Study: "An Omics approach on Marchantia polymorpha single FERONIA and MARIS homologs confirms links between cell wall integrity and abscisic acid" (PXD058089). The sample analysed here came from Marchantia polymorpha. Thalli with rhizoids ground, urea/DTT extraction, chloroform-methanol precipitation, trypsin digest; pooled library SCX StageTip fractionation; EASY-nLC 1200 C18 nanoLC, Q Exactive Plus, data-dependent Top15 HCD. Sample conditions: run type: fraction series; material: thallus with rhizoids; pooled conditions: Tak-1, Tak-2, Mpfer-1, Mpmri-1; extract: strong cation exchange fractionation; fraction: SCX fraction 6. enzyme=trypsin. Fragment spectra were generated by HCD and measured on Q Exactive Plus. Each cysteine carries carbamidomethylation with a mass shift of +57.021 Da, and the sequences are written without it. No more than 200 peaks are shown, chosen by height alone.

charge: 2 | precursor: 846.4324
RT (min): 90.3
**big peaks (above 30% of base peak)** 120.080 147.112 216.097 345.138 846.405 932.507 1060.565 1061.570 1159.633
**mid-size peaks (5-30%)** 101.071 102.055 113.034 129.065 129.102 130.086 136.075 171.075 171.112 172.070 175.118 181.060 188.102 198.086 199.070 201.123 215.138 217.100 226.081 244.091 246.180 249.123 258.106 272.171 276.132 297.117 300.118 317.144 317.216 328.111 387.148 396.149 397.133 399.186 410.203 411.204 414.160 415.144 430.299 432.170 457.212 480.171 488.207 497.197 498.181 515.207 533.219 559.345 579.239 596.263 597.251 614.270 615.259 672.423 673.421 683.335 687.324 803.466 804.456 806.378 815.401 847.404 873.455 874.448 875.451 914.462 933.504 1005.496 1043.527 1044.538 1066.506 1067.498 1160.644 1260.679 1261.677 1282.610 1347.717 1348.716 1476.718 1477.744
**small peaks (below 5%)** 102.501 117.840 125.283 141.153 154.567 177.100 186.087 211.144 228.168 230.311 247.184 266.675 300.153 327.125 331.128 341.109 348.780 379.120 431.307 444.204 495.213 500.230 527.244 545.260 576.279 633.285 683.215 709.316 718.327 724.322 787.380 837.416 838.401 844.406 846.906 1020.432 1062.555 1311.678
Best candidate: TNESTVQEMLELAVK
How sure: 0.99
Alternatives: none found
Monoisotopic mass: 1690.8448 Da; Error: +3.2 ppm; Explained intensity: 58%; Bond coverage: 13 of 14; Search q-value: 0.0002
Labelled peaks: 216.097: b2, 1060.565: y9, 345.138: b3, 932.507: y8, 1159.633: y10, 1061.570: y9+i, 147.112: y1, 1347.717: y12, 1260.679: y11, 803.466: y7, 1160.644: y10+i, 317.216: y3, 430.299: y4, 1348.716: y12+i, 328.111: b3-NH3, 559.345: y5, 246.180: y2, 199.070: b2-NH3, 244.091: internal-NE, 129.102: y1-H2O, 201.123: internal-TV, 130.086: y1-NH3, 933.504: y8+i, 672.423: y6, 1261.677: y11+i, 614.270: b6-H2O, 102.055: imm(E), 414.160: b4-H2O, 101.071: imm(Q), 515.207: b5-H2O, 188.102: a2, 432.170: b4, 217.100: b2+i, 615.259: b6-NH3, 258.106: internal-QE, 198.086: b2-H2O, 226.081: internal-NE-H2O, 171.112: internal-AV, 415.144: b4-NH3, 533.219: b5, 673.421: y6+i, 317.144: a3, 1020.432: b9, 228.168: y2-H2O, 431.307: y4+i, 787.380: y14-NH3^2, 837.416: p-H2O^2, 327.125: b3-H2O, 247.184: y2+i